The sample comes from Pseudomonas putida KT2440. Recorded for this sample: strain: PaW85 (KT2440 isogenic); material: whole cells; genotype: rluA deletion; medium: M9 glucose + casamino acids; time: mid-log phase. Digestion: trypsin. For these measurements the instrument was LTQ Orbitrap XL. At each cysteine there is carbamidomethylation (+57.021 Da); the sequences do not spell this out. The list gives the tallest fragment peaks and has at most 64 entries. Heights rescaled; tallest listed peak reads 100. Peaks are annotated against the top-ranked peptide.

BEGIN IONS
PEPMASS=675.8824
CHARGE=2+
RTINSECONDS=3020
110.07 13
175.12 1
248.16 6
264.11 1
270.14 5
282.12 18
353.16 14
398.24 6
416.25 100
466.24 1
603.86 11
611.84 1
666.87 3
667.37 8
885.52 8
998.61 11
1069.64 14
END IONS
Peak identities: 110.07: imm. H, 264.11: b3-H2O, 282.12: b3, 353.16: b4, 466.24: b5, 603.86: y10^2+, 666.87: p-H2O^2+, 667.37: p-NH3^2+, 885.52: y7, 998.61: y8, 1069.64: y9
Peptide matches:
#1 SGHALNNQLLRK (high)
PTMs: none | Elemental formula: C57H99N21O17 | Calculated mass: 1349.7528 Da | Precursor mass error: -1.9 ppm | Share of listed intensity explained: 46% | Source protein: UDP-3-O-acyl-N-acetylglucosamine deacetylase (lpxC, Q88N71) | Protein positions: 262-273 | Protein's organism: Pseudomonas putida | Precursor neutral mass: 1349.750 Da | Residues whose order the peaks leave open: S1-G2, N6-K12